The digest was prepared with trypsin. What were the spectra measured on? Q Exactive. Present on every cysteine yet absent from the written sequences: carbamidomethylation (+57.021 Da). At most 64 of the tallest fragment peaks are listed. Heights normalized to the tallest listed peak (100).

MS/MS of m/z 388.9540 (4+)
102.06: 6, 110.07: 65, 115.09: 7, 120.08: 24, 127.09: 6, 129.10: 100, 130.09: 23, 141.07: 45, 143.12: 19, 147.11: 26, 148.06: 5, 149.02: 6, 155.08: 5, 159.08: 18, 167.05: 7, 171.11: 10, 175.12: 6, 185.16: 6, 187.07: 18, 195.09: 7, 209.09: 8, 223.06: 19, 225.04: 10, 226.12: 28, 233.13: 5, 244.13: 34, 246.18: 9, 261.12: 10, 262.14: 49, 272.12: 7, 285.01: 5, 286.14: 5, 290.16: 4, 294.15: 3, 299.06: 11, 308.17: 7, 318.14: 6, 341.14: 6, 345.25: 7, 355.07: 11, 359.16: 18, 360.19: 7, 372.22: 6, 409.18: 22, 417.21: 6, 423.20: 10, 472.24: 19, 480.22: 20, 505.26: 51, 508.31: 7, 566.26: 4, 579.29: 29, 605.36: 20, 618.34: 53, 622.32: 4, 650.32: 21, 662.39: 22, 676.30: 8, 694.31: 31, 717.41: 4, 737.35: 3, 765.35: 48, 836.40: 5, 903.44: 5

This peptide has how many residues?
The peptide has 15 residues.

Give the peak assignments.
147.11 y1 +K, 262.14 y2 +D, 505.26 y4 +DK, 618.34 y5 +I, 717.41 y6 +V, 187.07 b2 +AD, 650.32 b7, 765.35 b8 +D, 836.40 b9 +A, 129.10 y1-18, 130.09 y1-17, 244.13 y2-18, 372.22 y3-18, 159.08 a2, 272.12 internal GVD, 286.14 internal DGL, 294.15 internal HGV, 308.17 internal GLH, 359.16 internal DKD, 409.18 internal HGVD, 423.20 internal DGLH, 472.24 internal IDKD, 110.07 imm H

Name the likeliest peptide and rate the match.
* ADGLHGVDAVIDKDK | 0.99
Apparently also in the isolation window: LGPYVVK, charge 2, m/z 388.24; its peaks: 171.11 b2, 246.18 y2, 345.25 y3, 508.31 y4, 605.36 y5, 662.39 y6